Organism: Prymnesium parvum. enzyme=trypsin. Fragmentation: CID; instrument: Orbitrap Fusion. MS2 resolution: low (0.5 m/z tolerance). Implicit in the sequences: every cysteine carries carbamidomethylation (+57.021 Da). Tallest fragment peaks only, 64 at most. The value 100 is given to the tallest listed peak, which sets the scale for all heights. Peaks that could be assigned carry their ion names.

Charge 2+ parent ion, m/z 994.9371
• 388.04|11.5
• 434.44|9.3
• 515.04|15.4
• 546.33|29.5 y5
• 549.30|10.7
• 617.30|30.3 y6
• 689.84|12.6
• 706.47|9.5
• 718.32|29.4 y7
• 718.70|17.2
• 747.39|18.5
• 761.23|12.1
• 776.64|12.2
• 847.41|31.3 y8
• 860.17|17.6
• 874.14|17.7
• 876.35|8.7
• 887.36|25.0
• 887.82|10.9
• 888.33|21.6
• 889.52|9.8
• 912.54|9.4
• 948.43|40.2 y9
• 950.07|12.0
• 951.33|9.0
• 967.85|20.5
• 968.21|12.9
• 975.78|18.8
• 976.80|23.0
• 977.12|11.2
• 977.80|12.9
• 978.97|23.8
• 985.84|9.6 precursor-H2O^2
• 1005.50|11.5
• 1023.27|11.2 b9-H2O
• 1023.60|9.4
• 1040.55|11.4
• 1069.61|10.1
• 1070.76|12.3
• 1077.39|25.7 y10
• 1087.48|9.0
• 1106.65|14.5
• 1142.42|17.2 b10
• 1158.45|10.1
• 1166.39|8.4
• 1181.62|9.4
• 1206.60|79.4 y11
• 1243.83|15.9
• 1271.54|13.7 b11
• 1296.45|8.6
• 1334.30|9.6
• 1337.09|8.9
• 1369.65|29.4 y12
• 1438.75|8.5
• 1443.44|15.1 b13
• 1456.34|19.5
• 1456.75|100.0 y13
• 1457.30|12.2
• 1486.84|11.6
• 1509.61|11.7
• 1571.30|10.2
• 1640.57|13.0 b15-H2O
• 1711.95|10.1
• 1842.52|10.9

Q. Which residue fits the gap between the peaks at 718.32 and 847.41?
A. Between the peaks lies a gap of 129.09, matching glutamate (E), for which the residue mass is 129.04.

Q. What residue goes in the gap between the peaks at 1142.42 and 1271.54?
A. Subtraction gives 129.12, which matches the residue mass of glutamate (E) (129.04).

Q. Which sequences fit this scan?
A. GDCTVSYEETETAQSAIK (prob. 99%)

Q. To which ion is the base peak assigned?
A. Ion y13 is the peak at m/z 1456.75: the last 13 residues (SYEETETAQSAIK), charge 1+.

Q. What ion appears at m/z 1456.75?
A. Identity of m/z 1456.75: y13 - the last 13 residues (SYEETETAQSAIK), charge 1+.

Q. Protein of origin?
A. RRM domain-containing protein (AB1Y20_016553, A0AB34IBY3), residues 228 to 245.

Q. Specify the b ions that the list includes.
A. b10, b11 and b13.